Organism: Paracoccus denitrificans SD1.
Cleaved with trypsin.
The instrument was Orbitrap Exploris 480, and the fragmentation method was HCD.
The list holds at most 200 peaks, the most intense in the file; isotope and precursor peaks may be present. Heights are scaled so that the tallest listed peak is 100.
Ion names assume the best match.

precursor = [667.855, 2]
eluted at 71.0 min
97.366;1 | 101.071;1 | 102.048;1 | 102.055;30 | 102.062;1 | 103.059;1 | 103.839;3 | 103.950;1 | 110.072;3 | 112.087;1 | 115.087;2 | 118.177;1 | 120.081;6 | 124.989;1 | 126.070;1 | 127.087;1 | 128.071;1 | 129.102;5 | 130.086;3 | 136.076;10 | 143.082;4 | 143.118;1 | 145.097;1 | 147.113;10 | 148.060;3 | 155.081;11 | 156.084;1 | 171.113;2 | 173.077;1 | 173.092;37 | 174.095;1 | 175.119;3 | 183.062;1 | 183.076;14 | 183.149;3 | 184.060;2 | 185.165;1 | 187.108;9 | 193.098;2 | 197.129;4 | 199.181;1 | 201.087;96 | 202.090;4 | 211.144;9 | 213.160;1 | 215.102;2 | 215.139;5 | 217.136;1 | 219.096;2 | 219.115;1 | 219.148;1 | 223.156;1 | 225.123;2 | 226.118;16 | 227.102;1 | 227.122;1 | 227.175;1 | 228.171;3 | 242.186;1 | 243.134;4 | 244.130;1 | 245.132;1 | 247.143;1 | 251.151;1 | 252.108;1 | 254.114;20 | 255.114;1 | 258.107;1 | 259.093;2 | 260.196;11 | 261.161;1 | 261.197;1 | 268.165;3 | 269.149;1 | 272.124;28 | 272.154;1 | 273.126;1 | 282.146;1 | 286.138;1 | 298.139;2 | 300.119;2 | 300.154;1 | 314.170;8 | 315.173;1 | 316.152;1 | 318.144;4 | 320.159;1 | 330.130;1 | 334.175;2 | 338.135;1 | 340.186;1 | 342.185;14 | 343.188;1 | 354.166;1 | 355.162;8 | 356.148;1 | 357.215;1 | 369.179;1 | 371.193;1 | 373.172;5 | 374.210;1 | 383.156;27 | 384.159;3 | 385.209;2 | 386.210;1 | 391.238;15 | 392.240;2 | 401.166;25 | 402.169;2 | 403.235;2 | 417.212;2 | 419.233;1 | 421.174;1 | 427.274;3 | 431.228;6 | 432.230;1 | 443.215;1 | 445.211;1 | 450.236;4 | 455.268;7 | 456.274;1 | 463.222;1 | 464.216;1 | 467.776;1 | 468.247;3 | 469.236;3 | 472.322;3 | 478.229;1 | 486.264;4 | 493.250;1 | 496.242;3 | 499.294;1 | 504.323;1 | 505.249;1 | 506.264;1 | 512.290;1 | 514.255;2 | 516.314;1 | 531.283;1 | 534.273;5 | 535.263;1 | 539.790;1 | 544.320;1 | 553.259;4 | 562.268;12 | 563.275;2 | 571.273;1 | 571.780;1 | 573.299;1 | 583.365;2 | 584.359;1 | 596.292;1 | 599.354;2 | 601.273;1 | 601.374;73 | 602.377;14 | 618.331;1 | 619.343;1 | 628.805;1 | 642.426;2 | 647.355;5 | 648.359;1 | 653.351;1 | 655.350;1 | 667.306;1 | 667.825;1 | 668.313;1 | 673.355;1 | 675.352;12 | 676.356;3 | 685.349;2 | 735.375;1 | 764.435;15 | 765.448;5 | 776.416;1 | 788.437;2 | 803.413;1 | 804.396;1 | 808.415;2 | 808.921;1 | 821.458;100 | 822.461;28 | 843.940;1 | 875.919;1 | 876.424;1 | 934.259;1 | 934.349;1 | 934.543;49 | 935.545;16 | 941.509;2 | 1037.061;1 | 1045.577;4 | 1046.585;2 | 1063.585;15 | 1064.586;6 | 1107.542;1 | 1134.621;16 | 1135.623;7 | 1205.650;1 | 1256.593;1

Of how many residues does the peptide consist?
A total of 12 residues.

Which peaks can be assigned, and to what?
102.055 a1, 103.059 a1 iso1, 115.087 AA-CO internal, 129.102 y1-H2O, 130.086 y1-NH3, 136.076 immonium Y, 143.082 AA internal, 143.118 IG-CO internal, 147.113 y1, 171.113 IG internal, 173.092 a2, 174.095 a2 iso1, 183.076 b2-H2O, 183.149 PL-CO internal, 201.087 b2, 202.090 b2 iso1, 211.144 PL internal, 215.139 EI-CO internal, 217.136 LM-CO internal, 225.123 EI-H2O internal, 242.186 y2-H2O, 243.134 EI internal, 244.130 a3, 245.132 LM internal, 254.114 b3-H2O, 255.114 b3-H2O iso1, 260.196 y2, 261.197 y2 iso1, 272.124 b3, 273.126 b3 iso1, 282.146 EIG-H2O internal, 300.154 EIG internal, 314.170 AEI internal, 315.173 AEI internal iso1, 318.144 GYP internal, 334.175 IGY internal, 342.185 PLM internal, 343.188 PLM internal iso1, 371.193 AEIG internal, 373.172 a4, 374.210 y3-NH3, 383.156 b4-H2O, 384.159 b4-H2O iso1, 385.209 AAEI internal, 386.210 AAEI internal iso1, 391.238 y3, 392.240 y3 iso1, 401.166 b4, 402.169 b4 iso1, 431.228 IGYP internal, 432.230 IGYP internal iso1, 455.268 PLML internal, 456.274 PLML internal iso1, 463.222 EIGY internal, 467.776 y8²⁺, 496.242 b5-H2O, 504.323 y4, 505.249 YPLM internal, 514.255 b5, 553.259 b6-H2O, 571.273 b6, 601.374 y5, 602.377 y5 iso1, 764.435 y6, 821.458 y7, 822.461 y7 iso1, 934.543 y8, 935.545 y8 iso1, 1045.577 y9-H2O, 1046.585 y9-H2O iso1, 1063.585 y9, 1064.586 y9 iso1, 1134.621 y10, 1135.623 y10 iso1, 1205.650 y11

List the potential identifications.
EAAEIGYPLMLK
ID confidence: very high

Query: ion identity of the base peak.
m/z 821.458 is identified as y7, representing the last 7 residues (GYPLMLK), charge 1+.

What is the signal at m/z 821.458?
m/z 821.458 represents y7, namely the last 7 residues (GYPLMLK), charge 1+.